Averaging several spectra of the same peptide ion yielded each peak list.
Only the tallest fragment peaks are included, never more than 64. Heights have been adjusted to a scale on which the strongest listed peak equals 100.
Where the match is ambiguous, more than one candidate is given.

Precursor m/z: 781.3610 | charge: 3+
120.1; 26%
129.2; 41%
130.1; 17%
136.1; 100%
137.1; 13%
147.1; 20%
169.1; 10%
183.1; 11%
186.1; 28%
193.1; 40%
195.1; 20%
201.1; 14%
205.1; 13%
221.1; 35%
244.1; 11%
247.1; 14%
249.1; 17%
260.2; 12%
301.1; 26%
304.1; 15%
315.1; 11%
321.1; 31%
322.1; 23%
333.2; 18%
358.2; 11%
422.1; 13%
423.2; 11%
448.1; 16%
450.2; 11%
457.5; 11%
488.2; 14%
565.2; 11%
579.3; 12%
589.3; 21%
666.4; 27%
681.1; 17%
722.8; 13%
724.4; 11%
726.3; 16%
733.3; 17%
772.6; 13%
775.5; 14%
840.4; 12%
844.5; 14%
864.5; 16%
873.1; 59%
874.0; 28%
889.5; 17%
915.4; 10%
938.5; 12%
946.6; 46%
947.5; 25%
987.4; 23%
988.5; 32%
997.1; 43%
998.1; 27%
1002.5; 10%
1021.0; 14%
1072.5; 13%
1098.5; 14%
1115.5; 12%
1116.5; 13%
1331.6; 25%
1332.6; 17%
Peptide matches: {"GAGYTFGQ(deam)DISEQFNHTNNLK": 0.85, "GAGYTFGQDISEQ(deam)FNHTNNLK": 0.10}
The doubt is over which residue is modified.
Calculated monoisotopic mass: 2341.0611 Da | Bond coverage: 14 of 20 | Residues the ladder does not order: G1-G3, G7-D9, S11-E12
Fragment ions under the best match:
mz,ion
120.1,imm. F
129.2,b2 or y1-H2O
136.1,imm. Y
147.1,y1
186.1,b3
260.2,y2
321.1,a4
450.2,b5
488.2,y4
579.3,b6-H2O
589.3,y5
666.4,y11²⁺
722.8,y12²⁺
726.3,y6
775.5,precursor-H2O³⁺
840.4,y7
873.1,y15²⁺
946.6,y16²⁺
987.4,y8
988.5,y17-H2O²⁺
997.1,y17²⁺
1115.5,y9
1331.6,y11
1332.6,y11 isotope

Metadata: The sample was sourced from Zea mays. Dissociation method: HCD. MS2 resolution: low (0.5 m/z tolerance).